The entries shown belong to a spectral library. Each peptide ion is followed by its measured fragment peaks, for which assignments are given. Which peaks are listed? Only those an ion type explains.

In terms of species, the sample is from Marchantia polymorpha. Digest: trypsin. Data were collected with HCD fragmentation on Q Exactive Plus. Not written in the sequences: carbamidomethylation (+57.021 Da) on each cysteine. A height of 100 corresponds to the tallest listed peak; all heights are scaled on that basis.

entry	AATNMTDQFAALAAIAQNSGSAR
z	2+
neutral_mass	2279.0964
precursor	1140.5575
175.118,10 = y1
216.096,8 = internal TN
246.089,4 = internal NM
246.155,5 = y2
340.161,5 = b4-H2O
358.171,7 = b4
390.207,10 = y4
471.199,4 = b5-H2O
472.184,5 = b5-NH3
477.241,13 = y5
489.210,13 = b5
572.244,7 = b6-H2O
573.236,5 = b6-NH3
590.254,5 = b6
591.283,18 = y6
687.276,5 = b7-H2O
702.311,5 = y7-NH3
705.282,8 = b7
719.340,28 = y7
773.344,5 = y8-NH3
790.376,100 = y8
815.329,6 = b8-H2O
833.344,11 = b8
903.461,50 = y9
962.398,12 = b9-H2O
963.384,12 = b9-NH3
974.496,73 = y10
980.411,15 = b9
1033.426,5 = b10-H2O
1034.426,9 = b10-NH3
1045.533,87 = y11
1051.449,14 = b10
1104.463,4 = b11-H2O
1105.460,10 = b11-NH3
1122.487,13 = b11
1158.618,59 = y12
1229.652,67 = y13
1235.579,10 = b12
1300.691,60 = y14
1306.599,7 = b13
1447.756,37 = y15
1575.813,19 = y16
1690.845,16 = y17
1791.875,19 = y18
Estimated probability: 99%

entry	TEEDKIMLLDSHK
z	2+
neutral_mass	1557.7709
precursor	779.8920
110.071,70 = imm(H)
129.102,58 = y1-H2O
130.086,17 = y1-NH3
147.112,31 = y1
203.101,34 = a2
231.098,60 = b2
371.202,40 = y3
475.163,32 = b4
486.227,32 = y4
542.811,15 = y9++
599.307,32 = y5
600.322,14 = y10++
603.263,14 = b5
655.834,27 = y11-H2O++
712.391,33 = y6
716.344,53 = b6
770.874,45 = prec-H2O++
843.437,100 = y7
847.377,25 = b7
956.511,48 = y8
1073.531,19 = b9
1084.601,18 = y9
1188.568,18 = b10
1328.657,23 = y11
Estimated probability: 99%

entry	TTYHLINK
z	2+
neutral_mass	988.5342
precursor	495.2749
110.072,35 = imm(H)
129.102,100 = y1-H2O
130.086,65 = y1-NH3
136.076,51 = imm(Y)
147.113,56 = y1
175.107,42 = a2
185.092,12 = b2-H2O
203.103,31 = b2
244.128,10 = y2-NH3
251.150,11 = internal HL
261.156,32 = y2
301.129,20 = internal YH
312.694,19 = y5++
348.155,7 = b3-H2O
374.240,20 = y3
394.226,32 = y6++
414.214,22 = internal YHL
444.750,24 = y7++
475.228,9 = a4
486.267,7 = prec-H2O++
487.323,26 = y4
503.223,17 = b4
515.260,7 = internal TYHL
527.298,10 = internal YHLI
616.308,26 = b5
624.384,35 = y5
729.388,9 = b6
787.444,38 = y6
888.487,6 = y7
Estimated probability: 99%